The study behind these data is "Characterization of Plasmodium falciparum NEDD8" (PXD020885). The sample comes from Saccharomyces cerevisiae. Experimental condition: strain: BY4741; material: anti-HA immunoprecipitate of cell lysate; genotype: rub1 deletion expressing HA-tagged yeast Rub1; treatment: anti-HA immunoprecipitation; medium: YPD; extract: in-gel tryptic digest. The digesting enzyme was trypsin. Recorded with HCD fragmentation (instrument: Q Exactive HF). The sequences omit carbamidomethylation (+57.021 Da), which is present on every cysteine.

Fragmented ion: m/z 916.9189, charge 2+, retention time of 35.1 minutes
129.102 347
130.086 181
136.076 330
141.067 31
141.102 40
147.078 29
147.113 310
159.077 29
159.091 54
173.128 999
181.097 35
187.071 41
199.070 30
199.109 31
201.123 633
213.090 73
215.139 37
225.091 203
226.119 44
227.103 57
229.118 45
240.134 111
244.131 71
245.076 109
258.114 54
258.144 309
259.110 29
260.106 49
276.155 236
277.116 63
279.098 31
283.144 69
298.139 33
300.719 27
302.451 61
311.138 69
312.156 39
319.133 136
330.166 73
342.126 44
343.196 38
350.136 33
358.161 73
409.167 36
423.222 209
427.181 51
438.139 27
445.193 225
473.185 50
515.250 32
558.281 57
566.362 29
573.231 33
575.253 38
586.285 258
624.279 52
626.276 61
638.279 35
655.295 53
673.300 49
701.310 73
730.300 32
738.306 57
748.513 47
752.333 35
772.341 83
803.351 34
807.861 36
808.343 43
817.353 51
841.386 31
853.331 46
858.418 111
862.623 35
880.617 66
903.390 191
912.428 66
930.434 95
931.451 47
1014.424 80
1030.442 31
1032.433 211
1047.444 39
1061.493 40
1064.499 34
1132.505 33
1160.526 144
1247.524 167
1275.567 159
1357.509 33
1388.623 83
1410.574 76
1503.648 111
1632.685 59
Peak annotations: 147.113 [y1+], 276.155 [y2+], 423.222 [y3+], 586.285 [y4+], 701.310 [y5+], 772.341 [y6+], 903.390 [y7+], 1032.433 [y8+], 1160.526 [y9+], 1275.567 [y10+], 638.279 [y10++], 1388.623 [y11+], 1503.648 [y12+], 752.333 [y12++], 1632.685 [y13+], 201.123 [b2+], 330.166 [b3+], 445.193 [b4+], 558.281 [b5+], 673.300 [b6+], 930.434 [b8+], 1061.493 [b9+], 1132.505 [b10+], 1247.524 [b11+], 624.279 [b11++], 129.102 [y1-H2O+], 130.086 [y1-NH3+], 258.144 [y2-H2O+], 1014.424 [y8-H2O+], 807.861 [y13-H2O++], 808.343 [y13-NH3++], 312.156 [b3-H2O+], 427.181 [b4-H2O+], 655.295 [b6-H2O+], 912.428 [b8-H2O+], 173.128 [a2+], 159.077 [internal-AD-CO], 187.071 [internal-AD], 229.118 [internal-DL], 244.131 [internal-DK], 245.076 [internal-ED], 277.116 [internal-FE], 279.098 [internal-DY], 283.144 [internal-YF-CO], 311.138 [internal-YF], 350.136 [internal-ADY], 358.161 [internal-LED], 473.185 [internal-EDLD], 136.076 [imm(Y)]
Putative peptide: SLEDLDKEMADYFEK
Confidence in the match: almost certain, 99%
Modifications: none | Chemical formula: C80H121N17O30S | Theoretical neutral mass: 1831.8186 Da | Matched intensity: 75% | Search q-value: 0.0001 | Measured neutral mass: 1831.823 Da | Order taken from the database: S1-L2